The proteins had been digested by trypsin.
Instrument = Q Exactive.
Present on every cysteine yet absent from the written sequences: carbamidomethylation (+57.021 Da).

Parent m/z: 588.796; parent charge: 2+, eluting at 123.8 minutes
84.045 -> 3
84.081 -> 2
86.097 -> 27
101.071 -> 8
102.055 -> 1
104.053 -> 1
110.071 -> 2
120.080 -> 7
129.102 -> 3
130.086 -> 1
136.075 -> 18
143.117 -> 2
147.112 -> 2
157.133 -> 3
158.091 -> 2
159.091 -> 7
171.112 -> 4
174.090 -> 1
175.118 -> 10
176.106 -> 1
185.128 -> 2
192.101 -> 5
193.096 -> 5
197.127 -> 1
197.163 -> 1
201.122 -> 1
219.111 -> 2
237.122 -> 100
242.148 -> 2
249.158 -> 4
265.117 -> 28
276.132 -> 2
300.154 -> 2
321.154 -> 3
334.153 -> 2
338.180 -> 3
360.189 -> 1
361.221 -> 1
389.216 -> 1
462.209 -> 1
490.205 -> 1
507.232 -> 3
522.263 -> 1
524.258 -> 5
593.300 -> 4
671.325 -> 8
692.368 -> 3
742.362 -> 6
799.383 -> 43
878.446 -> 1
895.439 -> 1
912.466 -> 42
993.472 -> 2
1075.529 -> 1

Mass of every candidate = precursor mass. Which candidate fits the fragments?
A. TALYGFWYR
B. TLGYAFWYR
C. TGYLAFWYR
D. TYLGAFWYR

Select D (TYLGAFWYR).

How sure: secure, 99%
Identified fragments:
ion	m/z
immonium L/I	86.097
immonium F	120.080
immonium Y	136.075
internal LG-CO	143.117
y1-NH3	158.091
immonium W	159.091
internal LG	171.112
y1	175.118
internal AF	219.111
a2	237.122
internal LGA	242.148
b2	265.117
internal GAF	276.132
y2-NH3	321.154
internal FW	334.153
y2	338.180
b3-H2O	360.189
internal LGAF	389.216
internal GAFW	462.209
y3-NH3	507.232
y3	524.258
y4	671.325
y5	742.362
y6	799.383
y7-NH3	895.439
y7	912.466
y8	1075.529